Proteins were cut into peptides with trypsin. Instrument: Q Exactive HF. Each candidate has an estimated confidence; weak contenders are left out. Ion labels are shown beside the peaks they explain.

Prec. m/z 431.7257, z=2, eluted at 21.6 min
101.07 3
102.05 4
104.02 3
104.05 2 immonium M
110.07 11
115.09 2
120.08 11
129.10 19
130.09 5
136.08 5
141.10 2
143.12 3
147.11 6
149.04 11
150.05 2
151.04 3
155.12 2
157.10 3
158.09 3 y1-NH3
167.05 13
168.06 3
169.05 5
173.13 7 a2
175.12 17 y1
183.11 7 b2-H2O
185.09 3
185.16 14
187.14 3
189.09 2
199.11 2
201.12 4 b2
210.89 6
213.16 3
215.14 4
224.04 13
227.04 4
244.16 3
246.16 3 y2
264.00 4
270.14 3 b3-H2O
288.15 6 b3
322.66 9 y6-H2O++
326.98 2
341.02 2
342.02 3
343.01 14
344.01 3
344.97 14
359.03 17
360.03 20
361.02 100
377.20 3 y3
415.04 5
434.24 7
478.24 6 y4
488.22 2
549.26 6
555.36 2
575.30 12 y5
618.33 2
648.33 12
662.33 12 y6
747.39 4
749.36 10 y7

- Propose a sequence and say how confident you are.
  LSSPTMAR (0.99)

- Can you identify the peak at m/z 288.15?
  The identity of the m/z 288.15 peak is b3: the first 3 residues (LSS), charge 1+.

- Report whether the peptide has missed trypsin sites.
  It has none.

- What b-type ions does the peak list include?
  b2 and b3.